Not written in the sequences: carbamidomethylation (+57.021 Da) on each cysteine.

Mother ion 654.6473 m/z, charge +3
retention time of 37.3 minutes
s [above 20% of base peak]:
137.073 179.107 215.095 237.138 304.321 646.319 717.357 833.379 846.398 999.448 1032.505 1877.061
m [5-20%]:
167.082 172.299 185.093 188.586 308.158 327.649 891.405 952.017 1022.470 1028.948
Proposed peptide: KTSCTSPAPSVEAPECIK
Assignment confidence: 90%
Other candidates: nothing close
Modified residues: only the fixed ones
Chemical formula: C81H136N22O30S2
Theoretical neutral mass: 1960.9234 Da
Intensity explained: 48%
Bond coverage: 5 of 17
Protein: AGAP003340-PA (5667483, A7UTC3)
Observed mass: 1960.920 Da
Residues whose order the peaks leave open: K1-A8, S10-V11, P14-K18
Peaks accounted for: 646.319: y5 | 717.357: y6 | 846.398: y7 | 1032.505: y9 | 833.379: b8 | 999.448: b10-H2O | 167.082: internal-SP-H2O | 185.093: internal-SP

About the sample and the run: The specimen is from Anopheles gambiae str. PEST. The sample: material: female atrium (lower reproductive tract); treatment: mated to unlabelled male; time: 24 hours post-mating; extract: pellet (insoluble fraction). The peptides come from proteins digested with trypsin. Instrument and fragmentation method: Q Exactive HF, HCD.